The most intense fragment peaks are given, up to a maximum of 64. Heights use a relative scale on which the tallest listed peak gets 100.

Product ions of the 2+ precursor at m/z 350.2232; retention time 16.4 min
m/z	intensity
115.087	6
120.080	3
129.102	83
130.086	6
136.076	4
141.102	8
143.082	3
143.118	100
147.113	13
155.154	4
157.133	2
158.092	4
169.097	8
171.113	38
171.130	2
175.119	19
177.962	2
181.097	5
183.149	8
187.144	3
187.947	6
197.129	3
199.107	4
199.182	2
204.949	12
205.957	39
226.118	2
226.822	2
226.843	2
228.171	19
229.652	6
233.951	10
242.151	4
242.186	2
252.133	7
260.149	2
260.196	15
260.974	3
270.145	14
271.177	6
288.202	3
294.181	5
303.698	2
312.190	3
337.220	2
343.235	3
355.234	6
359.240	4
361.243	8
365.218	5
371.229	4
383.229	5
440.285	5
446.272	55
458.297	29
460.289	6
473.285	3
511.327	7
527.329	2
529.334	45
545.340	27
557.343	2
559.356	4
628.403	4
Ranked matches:
1. AVAPTLK (very strong)
Mods: none
Formula: C32H58N8O9
Theoretical neutral mass: 698.4327 Da
Precursor error: -1.2 ppm
Share of listed intensity explained: 56%
Bonds covered: 6 of 6
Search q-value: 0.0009
Observed mass: 698.432 Da
Order taken from the database: none
What each peak is:
115.087	6	?
120.080	3	?
129.102	83	y1-H2O
130.086	6	y1-NH3
136.076	4	?
141.102	8	?
143.082	3	?
143.118	100	a2
147.113	13	y1
155.154	4	?
157.133	2	?
158.092	4	?
169.097	8	?
171.113	38	b2
171.130	2	?
175.119	19	?
177.962	2	?
181.097	5	?
183.149	8	?
187.144	3	?
187.947	6	?
197.129	3	?
199.107	4	?
199.182	2	?
204.949	12	?
205.957	39	?
226.118	2	?
226.822	2	?
226.843	2	?
228.171	19	?
229.652	6	y4^2
233.951	10	?
242.151	4	b3
242.186	2	y2-H2O
252.133	7	int APT-H2O
260.149	2	?
260.196	15	y2
260.974	3	?
270.145	14	int APT
271.177	6	?
288.202	3	?
294.181	5	int PTL-H2O
303.698	2	?
312.190	3	int PTL
337.220	2	?
343.235	3	y3-H2O
355.234	6	?
359.240	4	?
361.243	8	y3
365.218	5	?
371.229	4	?
383.229	5	int APTL
440.285	5	y4-H2O
446.272	55	?
458.297	29	y4
460.289	6	?
473.285	3	?
511.327	7	y5-H2O
527.329	2	?
529.334	45	y5
545.340	27	?
557.343	2	?
559.356	4	?
628.403	4	y6

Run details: The protease here was trypsin. Spectrometer: Q Exactive.